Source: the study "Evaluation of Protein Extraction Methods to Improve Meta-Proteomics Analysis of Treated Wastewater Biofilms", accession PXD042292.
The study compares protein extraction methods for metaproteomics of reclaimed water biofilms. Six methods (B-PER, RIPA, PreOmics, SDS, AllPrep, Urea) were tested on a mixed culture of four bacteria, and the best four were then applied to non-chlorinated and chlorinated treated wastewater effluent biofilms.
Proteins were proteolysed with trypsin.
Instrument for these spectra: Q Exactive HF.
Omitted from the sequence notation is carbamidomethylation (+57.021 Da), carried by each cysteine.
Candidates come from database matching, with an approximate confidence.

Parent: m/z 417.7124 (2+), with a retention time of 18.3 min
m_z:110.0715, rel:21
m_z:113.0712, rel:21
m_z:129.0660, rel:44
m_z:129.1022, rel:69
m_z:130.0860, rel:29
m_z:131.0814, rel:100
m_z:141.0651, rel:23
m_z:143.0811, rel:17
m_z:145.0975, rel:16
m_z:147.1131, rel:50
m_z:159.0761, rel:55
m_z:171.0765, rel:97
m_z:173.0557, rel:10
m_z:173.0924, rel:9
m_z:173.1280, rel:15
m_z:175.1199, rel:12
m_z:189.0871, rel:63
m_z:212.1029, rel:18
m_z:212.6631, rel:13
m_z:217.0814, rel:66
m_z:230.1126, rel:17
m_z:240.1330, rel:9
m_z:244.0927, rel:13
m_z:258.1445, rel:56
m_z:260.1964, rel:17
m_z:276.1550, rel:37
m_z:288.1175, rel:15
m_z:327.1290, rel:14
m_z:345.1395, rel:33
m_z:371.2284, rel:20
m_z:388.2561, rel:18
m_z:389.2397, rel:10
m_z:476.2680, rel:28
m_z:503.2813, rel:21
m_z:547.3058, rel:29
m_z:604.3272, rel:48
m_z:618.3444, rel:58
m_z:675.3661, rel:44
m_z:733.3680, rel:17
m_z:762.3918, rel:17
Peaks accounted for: 129.1022 -> y1-H2O, 130.0860 -> y1-NH3, 147.1131 -> y1, 189.0871 -> a2, 212.1029 -> int(AAS-H2O), 217.0814 -> b2, 230.1126 -> int(AAS), 258.1445 -> y2-H2O, 276.1550 -> y2, 288.1175 -> b3, 345.1395 -> int(DAAS), 371.2284 -> y3-H2O, 389.2397 -> y3, 476.2680 -> y4, 547.3058 -> y5, 618.3444 -> y6, 733.3680 -> y7
Peptide: TDAASIEK (99%)
Modifications: none | Elemental formula: C34H59N9O15 | Theoretical neutral mass: 833.4131 Da | Precursor error: -3.4 ppm | Protein match: Arginine deiminase (arcA, Q93K67) | Protein positions: 236-243 | Observed mass: 833.410 Da | Order taken from the database: none